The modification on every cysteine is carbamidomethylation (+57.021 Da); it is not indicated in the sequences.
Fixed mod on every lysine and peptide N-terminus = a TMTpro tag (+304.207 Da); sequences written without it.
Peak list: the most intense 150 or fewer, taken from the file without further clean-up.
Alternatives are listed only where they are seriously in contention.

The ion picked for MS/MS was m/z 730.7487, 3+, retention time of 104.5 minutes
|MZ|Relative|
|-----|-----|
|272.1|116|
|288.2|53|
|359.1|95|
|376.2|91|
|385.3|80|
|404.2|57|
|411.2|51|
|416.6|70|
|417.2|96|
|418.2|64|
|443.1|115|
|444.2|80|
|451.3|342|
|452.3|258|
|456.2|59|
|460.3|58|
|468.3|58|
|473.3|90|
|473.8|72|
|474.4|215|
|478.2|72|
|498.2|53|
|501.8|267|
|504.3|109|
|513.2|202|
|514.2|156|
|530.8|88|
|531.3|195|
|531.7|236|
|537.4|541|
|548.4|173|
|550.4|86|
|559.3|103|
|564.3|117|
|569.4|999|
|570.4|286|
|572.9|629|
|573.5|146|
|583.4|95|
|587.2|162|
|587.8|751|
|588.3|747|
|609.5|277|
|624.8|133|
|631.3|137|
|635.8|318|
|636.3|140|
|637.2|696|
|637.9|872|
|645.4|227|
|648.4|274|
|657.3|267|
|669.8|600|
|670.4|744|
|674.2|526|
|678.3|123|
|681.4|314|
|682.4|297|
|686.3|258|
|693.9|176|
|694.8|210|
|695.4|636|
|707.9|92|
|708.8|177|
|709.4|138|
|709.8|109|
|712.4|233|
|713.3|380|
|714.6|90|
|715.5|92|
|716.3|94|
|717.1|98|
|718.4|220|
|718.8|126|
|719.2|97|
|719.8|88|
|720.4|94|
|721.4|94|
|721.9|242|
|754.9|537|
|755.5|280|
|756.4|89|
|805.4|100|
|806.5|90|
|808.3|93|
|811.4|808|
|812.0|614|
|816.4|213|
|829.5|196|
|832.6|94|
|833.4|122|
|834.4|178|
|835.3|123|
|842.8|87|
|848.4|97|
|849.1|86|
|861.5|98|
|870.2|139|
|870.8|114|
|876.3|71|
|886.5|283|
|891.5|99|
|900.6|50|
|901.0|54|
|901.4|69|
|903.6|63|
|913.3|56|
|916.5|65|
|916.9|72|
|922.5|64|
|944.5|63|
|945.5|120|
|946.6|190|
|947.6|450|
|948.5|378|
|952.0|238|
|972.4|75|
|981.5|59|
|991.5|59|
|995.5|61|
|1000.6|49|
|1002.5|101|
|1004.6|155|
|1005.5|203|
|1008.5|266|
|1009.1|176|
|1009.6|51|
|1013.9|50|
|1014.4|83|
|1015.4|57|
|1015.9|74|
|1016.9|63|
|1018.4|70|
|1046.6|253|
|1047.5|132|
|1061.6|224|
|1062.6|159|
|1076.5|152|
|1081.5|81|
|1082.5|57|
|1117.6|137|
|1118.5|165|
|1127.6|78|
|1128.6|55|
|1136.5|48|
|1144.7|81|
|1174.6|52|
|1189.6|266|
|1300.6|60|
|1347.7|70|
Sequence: EAALDVVAACGFLPLAIR, probable
Error: +1.8 ppm
Matched intensity: 21%
Bonds covered: 12 of 17
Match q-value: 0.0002
Residues whose order the peaks leave open: E1-D5, P14-L15
Explained peaks:
* 288.2 = y2
* 359.1 = y3
* 548.4 = a3
* 569.4 = y5
* 570.4 = y5 isotope
* 572.9 = b9 2+
* 681.4 = b11 2+
* 693.9 = y13 2+
* 754.9 = b12 2+
* 811.4 = b13 2+ or y7-H2O
* 829.5 = y7
* 886.5 = y8
* 903.6 = b6
* 916.5 = b15 2+
* 952.0 = b16 2+
* 1002.5 = b7
* 1008.5 = b17 2+
* 1046.6 = y9
* 1047.5 = y9 isotope
* 1117.6 = y10
* 1144.7 = b9

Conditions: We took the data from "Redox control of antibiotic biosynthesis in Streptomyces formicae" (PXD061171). The sample analysed here came from Streptomyces formicae. Sample details: material: whole-cell biomass; medium: SFM agar; time: 5 days growth. Digestion protease: trypsin. Spectra were recorded on Orbitrap Eclipse using CID fragmentation. Expect fragment mass errors of up to 0.5 m/z.